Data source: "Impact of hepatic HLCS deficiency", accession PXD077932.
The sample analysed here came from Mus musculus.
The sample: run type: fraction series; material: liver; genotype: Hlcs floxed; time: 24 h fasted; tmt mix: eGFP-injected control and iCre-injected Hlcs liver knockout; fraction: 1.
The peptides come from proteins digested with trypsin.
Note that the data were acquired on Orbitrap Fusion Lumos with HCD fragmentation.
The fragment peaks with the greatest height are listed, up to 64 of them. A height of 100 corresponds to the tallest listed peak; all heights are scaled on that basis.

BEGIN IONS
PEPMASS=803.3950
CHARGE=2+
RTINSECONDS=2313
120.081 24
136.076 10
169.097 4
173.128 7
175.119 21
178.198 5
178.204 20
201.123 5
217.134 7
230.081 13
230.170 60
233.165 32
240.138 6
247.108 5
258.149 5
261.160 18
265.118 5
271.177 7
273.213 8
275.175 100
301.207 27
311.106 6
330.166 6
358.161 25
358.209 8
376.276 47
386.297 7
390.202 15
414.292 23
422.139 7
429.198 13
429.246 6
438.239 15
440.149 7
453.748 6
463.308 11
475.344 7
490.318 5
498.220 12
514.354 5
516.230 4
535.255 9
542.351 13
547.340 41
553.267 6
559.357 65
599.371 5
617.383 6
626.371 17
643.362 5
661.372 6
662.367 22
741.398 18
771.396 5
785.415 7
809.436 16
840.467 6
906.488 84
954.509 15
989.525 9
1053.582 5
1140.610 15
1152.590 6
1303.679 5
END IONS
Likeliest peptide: FIEYM[Oxidation]PFDGNK[TMT6plex]
Estimated confidence: very high
Mods: oxidation on M5 and a TMT 6/10/11-plex tag on K11 | Calculated mass: 1604.7748 Da | Mass error: +0.4 ppm | Intensity explained: 42% | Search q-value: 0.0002 | From protein: Molybdenum cofactor biosynthesis protein 1 (Mocs1, Q5RKZ7) | Position in protein: 245-255
Peak identities: {"y1": 376.276, "y2": 490.318, "y3": 547.340, "y4": 662.367, "y5": 809.436, "y6": 906.488, "y6(2+)": 453.748, "b2": 261.160, "b3": 390.202, "b4": 553.267, "y7-CH4SO": 989.525, "y8-CH4SO": 1152.590, "b4-H2O": 535.255, "a2": 233.165, "p-CH4SO(2+)": 771.396, "internal EYM[Oxidation]-H2O": 422.139, "internal EYM[Oxidation]": 440.149, "Imm-F": 120.081, "Imm-Y": 136.076, "intact tag": 230.170}